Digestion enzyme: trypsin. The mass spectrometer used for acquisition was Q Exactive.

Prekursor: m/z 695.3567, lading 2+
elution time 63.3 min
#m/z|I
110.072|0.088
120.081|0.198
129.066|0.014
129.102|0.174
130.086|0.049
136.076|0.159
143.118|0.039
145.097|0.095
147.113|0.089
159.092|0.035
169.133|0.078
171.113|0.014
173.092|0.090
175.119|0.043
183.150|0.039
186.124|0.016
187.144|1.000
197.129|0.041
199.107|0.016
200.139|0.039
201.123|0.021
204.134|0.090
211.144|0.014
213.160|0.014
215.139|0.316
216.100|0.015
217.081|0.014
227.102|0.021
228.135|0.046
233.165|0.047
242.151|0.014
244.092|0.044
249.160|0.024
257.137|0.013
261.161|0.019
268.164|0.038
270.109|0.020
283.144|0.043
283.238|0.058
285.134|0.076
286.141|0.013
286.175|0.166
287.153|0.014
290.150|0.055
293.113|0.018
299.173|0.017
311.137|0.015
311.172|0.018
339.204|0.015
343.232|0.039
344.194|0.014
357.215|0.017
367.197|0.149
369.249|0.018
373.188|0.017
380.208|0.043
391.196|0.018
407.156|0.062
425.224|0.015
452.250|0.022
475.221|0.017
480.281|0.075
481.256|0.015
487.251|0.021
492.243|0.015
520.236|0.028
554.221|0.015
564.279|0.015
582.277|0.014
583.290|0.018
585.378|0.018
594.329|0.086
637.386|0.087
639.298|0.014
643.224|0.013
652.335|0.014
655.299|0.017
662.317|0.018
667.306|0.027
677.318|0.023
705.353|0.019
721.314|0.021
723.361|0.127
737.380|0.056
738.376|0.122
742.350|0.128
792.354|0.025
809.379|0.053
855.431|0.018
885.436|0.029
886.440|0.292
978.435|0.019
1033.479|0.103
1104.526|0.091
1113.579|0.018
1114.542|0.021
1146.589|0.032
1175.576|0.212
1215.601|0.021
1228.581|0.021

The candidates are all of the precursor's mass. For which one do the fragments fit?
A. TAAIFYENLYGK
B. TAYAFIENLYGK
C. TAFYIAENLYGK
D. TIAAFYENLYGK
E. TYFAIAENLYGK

Answer: D (TIAAFYENLYGK). Matched b and y ions by option: 11 for A, 7 for B, 7 for C, 13 for D and 6 for E.

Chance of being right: 0.99
Peak identities:
187.144,a2
215.139,b2
886.440,y7
1175.576,y10
120.081,immonium F
129.102,y1-H2O
286.175,b3
136.076,immonium Y
367.197,y3
723.361,y6
1033.479,y8
1104.526,y9
204.134,y2
147.113,y1
594.329,y5
480.281,y4
407.156,int YEN
290.150,int AAF
130.086,y1-NH3
228.135,int NL
244.092,int EN
283.144,int FY-CO
197.129,b2-H2O
200.139,int NL-CO
268.164,b3-H2O
520.236,int YENL
705.353,y6-H2O
293.113,int YE
391.196,int NLY
357.215,b4
186.124,y2-H2O
311.137,int FY
554.221,int FYEN
339.204,b4-H2O
216.100,int EN-CO